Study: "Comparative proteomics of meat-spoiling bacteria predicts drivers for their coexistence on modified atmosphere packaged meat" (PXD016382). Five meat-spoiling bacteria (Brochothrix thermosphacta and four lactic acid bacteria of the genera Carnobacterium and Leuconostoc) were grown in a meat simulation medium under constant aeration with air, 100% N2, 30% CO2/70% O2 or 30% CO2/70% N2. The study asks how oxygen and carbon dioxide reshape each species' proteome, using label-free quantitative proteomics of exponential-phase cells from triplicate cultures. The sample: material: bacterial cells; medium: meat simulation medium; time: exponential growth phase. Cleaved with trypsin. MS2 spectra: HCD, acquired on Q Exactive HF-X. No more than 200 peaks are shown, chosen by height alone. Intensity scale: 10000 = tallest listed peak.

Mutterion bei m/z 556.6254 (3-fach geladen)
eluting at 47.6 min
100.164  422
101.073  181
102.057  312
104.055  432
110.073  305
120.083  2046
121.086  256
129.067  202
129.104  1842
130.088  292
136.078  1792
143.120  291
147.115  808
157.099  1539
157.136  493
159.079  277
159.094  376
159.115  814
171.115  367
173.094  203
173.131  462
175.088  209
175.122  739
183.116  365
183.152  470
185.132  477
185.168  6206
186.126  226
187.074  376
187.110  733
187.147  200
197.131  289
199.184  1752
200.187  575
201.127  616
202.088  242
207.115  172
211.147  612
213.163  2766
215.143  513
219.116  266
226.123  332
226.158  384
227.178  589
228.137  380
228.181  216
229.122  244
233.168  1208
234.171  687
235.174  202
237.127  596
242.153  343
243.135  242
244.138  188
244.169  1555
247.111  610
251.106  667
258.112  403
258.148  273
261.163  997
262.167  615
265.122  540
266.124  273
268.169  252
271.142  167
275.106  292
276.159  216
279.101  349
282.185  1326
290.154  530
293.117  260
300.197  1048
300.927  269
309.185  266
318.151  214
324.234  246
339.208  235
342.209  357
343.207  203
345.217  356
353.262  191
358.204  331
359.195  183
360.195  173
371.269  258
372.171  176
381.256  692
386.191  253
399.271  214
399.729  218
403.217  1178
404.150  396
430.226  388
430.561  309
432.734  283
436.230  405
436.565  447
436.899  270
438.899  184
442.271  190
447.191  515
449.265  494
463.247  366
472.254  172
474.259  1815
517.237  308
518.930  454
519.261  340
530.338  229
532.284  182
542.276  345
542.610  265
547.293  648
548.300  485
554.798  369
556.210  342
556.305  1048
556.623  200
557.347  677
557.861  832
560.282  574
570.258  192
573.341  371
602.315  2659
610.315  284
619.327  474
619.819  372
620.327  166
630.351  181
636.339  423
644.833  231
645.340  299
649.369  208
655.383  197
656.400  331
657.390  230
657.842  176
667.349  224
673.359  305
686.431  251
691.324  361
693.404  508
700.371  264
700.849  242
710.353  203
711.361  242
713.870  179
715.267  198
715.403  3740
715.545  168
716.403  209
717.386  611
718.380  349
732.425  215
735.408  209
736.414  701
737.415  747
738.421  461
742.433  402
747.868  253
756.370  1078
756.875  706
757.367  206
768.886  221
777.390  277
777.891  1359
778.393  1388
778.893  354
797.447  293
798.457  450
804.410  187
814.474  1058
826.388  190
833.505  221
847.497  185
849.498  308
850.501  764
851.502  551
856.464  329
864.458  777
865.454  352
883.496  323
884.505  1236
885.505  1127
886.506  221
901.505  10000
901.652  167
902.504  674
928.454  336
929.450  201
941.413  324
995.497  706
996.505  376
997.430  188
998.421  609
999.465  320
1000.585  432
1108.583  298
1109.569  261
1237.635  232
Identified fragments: 120.083 is immonium F | 129.104 is y1-H2O | 474.259 is y4 | 136.078 is immonium Y | 244.169 is y2 | 778.393 is y13 2+ isotope | 777.891 is y13 2+ | 147.115 is y1 | 864.458 is y7 | 995.497 is y8 | 717.386 is y6 | 560.282 is b5 | 157.136 is a2 | 185.132 is b2 | 619.327 is y10 2+ | 518.930 is y13 3+ | 104.055 is immonium M | 226.158 is y2-H2O | 996.505 is y8 isotope | 554.798 is y9 2+ | 345.217 is y3 | 778.893 is y13 2+ 2nd isotope | 865.454 is y7 isotope | 542.276 is b5-H2O | 519.261 is y13 3+ isotope | 102.057 is immonium E | 673.359 is b6 | 1108.583 is y9 | 130.088 is y1-NH3 | 610.315 is y10-H2O 2+ | 432.734 is y7 2+ | 121.086 is immonium F isotope | 268.169 is b3 | 229.122 is y4-NH3 2+ | 700.849 is y11 2+ | 1237.635 is y10 | 768.886 is y13-H2O 2+ | 556.623 is precursor 3+ | 804.410 is b7 | 359.195 is y6 2+ | 532.284 is a5
Ranking:
1. IAT[Dehydrated]YELMFDKETPK (low)
2. IATYE[Dehydrated]LMFDKETPK (very low)
Same sequence; the site is what is uncertain.